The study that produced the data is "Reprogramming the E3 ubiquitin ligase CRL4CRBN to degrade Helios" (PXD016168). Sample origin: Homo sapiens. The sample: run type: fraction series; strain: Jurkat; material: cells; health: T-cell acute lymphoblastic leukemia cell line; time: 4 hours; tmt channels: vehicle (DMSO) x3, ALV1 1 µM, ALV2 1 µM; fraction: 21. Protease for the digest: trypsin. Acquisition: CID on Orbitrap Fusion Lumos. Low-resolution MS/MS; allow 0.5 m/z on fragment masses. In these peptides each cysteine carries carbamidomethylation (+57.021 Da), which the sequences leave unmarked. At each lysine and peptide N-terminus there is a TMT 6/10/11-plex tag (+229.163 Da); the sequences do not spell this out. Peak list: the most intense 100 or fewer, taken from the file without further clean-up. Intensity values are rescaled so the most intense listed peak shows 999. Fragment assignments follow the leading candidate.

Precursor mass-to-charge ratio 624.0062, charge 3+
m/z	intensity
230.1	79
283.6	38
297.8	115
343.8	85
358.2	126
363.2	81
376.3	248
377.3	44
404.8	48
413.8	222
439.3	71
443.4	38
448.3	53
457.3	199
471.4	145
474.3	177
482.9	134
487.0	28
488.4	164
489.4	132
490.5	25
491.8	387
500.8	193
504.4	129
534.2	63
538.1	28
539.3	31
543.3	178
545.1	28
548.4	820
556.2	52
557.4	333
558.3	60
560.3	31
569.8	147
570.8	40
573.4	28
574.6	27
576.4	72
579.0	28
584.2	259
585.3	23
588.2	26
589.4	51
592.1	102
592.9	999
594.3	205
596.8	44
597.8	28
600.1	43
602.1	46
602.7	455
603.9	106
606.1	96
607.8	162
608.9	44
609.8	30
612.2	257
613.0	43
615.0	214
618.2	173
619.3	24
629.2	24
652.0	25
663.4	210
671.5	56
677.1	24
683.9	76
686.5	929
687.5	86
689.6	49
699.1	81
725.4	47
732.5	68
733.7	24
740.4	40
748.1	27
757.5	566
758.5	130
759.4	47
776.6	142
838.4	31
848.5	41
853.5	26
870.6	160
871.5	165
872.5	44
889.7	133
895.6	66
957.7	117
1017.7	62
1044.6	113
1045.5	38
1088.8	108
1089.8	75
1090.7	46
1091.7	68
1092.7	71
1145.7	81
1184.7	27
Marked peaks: b3^2 297.8, y6^2 343.8, b4^2 363.2, b5^2 413.8, b2-18 439.3, y4 474.3, b7-18^2 491.8, b7^2 500.8, b8-18^2 548.4, b8^2 557.4, y11^2 573.4, b3-18 576.4, y5 589.4, b9^2 592.9, b3 594.3, prec-18^3 618.2, y6 686.5, y6 13C 687.5, b11^2 699.1, b4 725.4, y7 757.5, y7 13C 758.5, b14^2 848.5, y8 870.6, y9 957.7, y10 1044.6, y10 13C 1045.5, y11 1145.7, b9 1184.7
Peptide: NLHMTSSLAPDSLVR
Match confidence: high, 99%
Other contenders: none
Theoretical neutral mass: 1868.9981 Da
Precursor error: -0.7 ppm
Share of listed intensity explained: 52%
Bonds covered: 10 of 14
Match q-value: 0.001
Protein: Chromatin-remodeling ATPase INO80 (INO80, Q9ULG1)
Location: 1530-1544
Stretches of unproven order: N1-H3, S12-V14